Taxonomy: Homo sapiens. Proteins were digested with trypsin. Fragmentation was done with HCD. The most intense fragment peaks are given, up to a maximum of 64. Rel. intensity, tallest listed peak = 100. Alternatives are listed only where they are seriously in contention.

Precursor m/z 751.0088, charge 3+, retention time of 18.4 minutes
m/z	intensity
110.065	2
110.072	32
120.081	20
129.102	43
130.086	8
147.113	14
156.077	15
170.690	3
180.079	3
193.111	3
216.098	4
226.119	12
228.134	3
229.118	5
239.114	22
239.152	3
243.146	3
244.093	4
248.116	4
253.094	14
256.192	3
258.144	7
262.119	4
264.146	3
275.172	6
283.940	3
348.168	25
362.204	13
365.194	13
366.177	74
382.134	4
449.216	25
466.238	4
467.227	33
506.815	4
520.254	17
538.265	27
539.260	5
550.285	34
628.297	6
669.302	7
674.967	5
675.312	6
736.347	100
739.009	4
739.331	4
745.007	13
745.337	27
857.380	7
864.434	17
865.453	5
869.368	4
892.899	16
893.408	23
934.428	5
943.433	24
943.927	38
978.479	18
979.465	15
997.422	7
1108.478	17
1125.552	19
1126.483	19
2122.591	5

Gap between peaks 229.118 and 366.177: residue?
The residue matching the gap of 137.059 is histidine (H), residue mass 137.059.

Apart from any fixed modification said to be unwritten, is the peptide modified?
Yes, it bears deamidation on N2.

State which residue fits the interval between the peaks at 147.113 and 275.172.
The distance between the peaks is 128.059, which fits the residue mass of glutamine (Q), 128.059.

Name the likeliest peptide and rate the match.
IN[+0.9840]HTASENEEFNKGESTSQK
Confidence: 0.99

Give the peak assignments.
110.072 → imm. H
120.081 → imm. F
129.102 → y1-H2O+
130.086 → y1-NH3+
147.113 → y1+
216.098 → int. SQ
229.118 → b2+
239.114 → int. HT
243.146 → int. NK
244.093 → int. EN
253.094 → int. N[+0.9840]H
258.144 → y2-NH3+
262.119 → int. FN
275.172 → y2+
348.168 → b3-H2O+
362.204 → y3+
366.177 → b3+
449.216 → b4-H2O+
467.227 → b4+
520.254 → b5-H2O+
538.265 → b5+
550.285 → y5+
674.967 → y18+++
736.347 → y7+
745.007 → prec-H2O+++
745.337 → prec-NH3+++
857.380 → y15++
864.434 → y8+
892.899 → y16++
893.408 → y16++ iso1
934.428 → y17-H2O++
943.433 → y17++
943.927 → y17++ iso1
978.479 → y9+
997.422 → b9+
1125.552 → y10+